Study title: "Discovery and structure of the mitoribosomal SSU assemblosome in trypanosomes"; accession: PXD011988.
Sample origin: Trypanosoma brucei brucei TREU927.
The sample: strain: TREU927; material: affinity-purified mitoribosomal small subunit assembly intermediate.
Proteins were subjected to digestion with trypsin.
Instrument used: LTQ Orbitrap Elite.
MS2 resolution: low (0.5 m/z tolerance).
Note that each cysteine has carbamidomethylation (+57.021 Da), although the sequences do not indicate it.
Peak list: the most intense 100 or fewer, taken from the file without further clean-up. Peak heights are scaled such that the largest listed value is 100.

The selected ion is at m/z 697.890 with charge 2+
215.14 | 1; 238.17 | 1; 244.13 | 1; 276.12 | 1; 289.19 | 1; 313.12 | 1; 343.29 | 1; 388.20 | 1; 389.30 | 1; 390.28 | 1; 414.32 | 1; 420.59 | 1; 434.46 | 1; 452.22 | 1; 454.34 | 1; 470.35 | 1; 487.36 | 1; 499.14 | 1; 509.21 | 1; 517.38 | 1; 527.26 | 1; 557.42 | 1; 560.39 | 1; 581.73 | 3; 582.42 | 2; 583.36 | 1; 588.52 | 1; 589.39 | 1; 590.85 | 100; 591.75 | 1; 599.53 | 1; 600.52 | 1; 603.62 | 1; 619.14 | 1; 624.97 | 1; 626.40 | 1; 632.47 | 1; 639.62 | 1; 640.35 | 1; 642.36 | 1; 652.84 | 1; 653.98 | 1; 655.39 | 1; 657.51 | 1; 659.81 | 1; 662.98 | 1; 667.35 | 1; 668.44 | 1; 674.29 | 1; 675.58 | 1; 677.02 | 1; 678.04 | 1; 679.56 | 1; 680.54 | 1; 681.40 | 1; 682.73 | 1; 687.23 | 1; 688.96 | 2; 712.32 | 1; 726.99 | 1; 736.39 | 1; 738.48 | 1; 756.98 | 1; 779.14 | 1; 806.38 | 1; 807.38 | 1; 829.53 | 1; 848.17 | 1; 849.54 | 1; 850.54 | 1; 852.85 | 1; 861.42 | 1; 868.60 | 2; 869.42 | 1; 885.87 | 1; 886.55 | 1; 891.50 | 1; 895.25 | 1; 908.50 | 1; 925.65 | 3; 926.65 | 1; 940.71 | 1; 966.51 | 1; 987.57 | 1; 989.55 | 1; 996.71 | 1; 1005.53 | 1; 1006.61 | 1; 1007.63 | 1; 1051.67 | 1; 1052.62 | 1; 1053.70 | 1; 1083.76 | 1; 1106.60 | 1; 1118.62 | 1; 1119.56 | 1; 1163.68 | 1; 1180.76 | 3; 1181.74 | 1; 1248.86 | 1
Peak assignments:
  868.60 y8
  925.65 y9
  1180.76 y12
  590.85 y12++
  582.42 y5-H2O
  581.73 y12-H2O++
  688.96 precursor-H2O++
  583.36 y5-H2O M+1
  869.42 y8 M+1
  926.65 y9 M+1
  1181.74 y12 M+1
Possible peptides:
1. TIPSAGPNGIVVNR, probability 90%
Molecular formula: C60H103N19O19
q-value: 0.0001
Order taken from the database: T1-I2, P3-A5, P7-R14